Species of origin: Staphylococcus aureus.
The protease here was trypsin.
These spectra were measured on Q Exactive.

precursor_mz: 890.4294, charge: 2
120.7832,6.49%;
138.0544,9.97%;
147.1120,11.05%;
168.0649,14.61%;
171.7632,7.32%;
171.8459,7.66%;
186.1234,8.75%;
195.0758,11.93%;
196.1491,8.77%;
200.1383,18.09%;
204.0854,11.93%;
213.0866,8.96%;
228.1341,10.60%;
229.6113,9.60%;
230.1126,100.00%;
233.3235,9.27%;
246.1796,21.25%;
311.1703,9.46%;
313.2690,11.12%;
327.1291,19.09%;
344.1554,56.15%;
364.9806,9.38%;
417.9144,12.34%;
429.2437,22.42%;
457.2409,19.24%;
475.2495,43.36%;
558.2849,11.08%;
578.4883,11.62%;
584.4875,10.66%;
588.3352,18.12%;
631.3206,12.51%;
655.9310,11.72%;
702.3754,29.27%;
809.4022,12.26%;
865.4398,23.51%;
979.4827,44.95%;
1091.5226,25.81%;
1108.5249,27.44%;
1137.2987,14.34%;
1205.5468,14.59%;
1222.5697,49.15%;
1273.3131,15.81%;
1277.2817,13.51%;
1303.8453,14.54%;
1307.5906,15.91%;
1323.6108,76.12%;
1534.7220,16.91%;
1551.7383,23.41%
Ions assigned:
147.11 y1 +K
246.18 y2 +V
475.25 y4 +ND
588.34 y5 +I
702.38 y6 +N
865.44 y7 +Y
979.48 y8 +N
1108.52 y9 +E
1222.57 y10 +N
1323.61 y11 +T
230.11 b2 +TQ
344.16 b3 +N
457.24 b4 +L
558.28 b5 +T
1205.55 y10-NH3
213.09 b2-NH3
327.13 b3-NH3
429.24 a4
200.14 internal NL-CO
228.13 internal NL
Interpretation: TQNLTNENYNINDVK - 0.99
Molecular formula: C74H118N22O29
Matched intensity: 64%
Cleavages seen: 12 of 14
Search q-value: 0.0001
Residues the ladder does not order: T1-Q2, N12-D13